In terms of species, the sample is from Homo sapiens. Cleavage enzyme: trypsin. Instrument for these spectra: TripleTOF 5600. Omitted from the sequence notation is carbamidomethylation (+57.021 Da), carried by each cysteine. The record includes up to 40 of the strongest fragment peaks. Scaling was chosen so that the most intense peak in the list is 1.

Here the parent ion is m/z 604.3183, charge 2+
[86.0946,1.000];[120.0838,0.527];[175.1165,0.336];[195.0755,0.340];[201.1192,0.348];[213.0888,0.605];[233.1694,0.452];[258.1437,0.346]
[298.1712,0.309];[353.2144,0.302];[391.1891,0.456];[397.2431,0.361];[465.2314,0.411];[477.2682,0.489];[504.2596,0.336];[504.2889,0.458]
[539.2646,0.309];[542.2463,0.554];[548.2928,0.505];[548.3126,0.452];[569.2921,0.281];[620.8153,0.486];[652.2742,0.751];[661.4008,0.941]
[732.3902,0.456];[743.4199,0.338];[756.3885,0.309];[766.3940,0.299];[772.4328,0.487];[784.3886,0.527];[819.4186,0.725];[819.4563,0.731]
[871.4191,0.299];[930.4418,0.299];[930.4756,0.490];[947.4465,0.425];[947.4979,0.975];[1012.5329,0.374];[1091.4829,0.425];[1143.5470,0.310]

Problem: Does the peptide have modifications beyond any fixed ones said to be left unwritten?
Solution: Negative.

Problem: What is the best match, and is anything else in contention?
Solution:
1. LFQSLDISER - near certain, 99%

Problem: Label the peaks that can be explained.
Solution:
m/z 86.0946: imm. L/I
m/z 175.1165: y1
m/z 233.1694: a2
m/z 391.1891: y3
m/z 465.2314: y8-H2O^2
m/z 539.2646: y9-NH3^2
m/z 732.3902: y6
m/z 819.4186: y7
m/z 930.4418: y8-NH3
m/z 947.4979: y8

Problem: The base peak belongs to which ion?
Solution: The peak at m/z 86.0946 is assigned to imm. L/I, which represents the immonium ion of leucine or isoleucine.

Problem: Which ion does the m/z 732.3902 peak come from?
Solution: Ion: y6. m/z: 732.3902. Corresponds to the last 6 residues (LDISER), charge 1+.